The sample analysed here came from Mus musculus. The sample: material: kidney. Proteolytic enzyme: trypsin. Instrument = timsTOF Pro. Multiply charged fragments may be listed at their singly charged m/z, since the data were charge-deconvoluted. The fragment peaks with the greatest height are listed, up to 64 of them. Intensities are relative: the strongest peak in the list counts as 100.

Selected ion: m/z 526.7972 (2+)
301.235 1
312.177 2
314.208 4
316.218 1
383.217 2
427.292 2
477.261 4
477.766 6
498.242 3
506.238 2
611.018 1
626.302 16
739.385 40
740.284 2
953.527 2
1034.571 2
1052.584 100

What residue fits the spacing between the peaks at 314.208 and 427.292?
Observed difference: 113.084. Matching residue: leucine or isoleucine (L/I). Residue mass: 113.084.

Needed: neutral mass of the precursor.
1051.580 Da [(m/z − 1.00728) × 2].

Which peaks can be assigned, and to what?
y2 +HR at 312.177, y3 +A at 383.217, y4 +D at 498.242, y5 +Q at 626.302, y6 +I at 739.385, y7 +K[+86.0368] at 953.527, y7²⁺ at 477.261, b2 +VK[+86.0368] at 314.208, b3 +I at 427.292, p at 1052.584

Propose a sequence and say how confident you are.
VK[+86.0368]IQDAHR 0.90

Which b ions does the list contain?
b2 and b3.

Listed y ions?
y2, y3, y4, y5, y6 and y7.

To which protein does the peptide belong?
WD repeat-containing protein 1 (Wdr1, O88342), residues 568 to 575.